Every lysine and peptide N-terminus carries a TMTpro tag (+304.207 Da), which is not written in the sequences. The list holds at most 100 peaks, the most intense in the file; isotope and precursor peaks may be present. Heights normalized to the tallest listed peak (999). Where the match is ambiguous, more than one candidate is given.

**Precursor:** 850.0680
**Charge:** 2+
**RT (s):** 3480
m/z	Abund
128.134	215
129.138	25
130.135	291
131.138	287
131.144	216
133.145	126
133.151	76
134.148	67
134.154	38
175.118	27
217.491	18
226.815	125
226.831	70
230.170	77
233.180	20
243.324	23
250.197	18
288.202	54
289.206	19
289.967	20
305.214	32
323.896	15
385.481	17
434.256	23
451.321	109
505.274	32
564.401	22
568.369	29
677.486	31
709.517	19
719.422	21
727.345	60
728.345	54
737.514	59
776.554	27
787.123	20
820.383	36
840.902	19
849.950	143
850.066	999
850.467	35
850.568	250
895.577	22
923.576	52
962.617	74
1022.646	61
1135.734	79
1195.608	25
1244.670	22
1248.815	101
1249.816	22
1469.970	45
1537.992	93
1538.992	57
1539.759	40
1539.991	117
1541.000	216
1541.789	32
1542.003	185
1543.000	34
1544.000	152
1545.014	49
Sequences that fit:
* KGEVLIK - 0.95
PTMs: only the fixed ones; Chemical formula: C60[13C]21H142N12[15N]6O19; Calculated mass: 1698.1225 Da; Precursor mass error: -0.6 ppm; Share of listed intensity explained: 62%; Neutral mass: 1698.121 Da
Annotation:
y1	451.32
y2	564.40
y3	677.49
y4	776.55
y6	962.62
b1	737.51
b3	923.58
b4	1022.65
b5	1135.73
b5^2	568.37
b6	1248.82
a1	709.52
a3	895.58
precursor^2	850.07
intact tag	305.21
reporter ion	128.13
reporter ion	129.14
reporter ion	130.14
reporter ion	131.14
reporter ion	131.14
reporter ion	133.15
reporter ion	133.15
reporter ion	134.15
reporter ion	134.15
precursor^2 isotope	850.57
b6 isotope	1249.82

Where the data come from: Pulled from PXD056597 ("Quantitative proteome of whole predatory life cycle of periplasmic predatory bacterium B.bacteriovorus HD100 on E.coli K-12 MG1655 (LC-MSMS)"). Material from Bdellovibrio bacteriovorus HD100 was analysed. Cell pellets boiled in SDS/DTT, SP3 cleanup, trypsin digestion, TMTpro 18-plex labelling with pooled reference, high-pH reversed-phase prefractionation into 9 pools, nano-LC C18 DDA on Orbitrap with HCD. Recorded for this sample: strain: HD100 and K-12 MG1655; material: cell pellet; genotype: wild type; medium: Ca/HEPES buffer. Digestion of the proteins employed trypsin. The instrument was Orbitrap Fusion Lumos.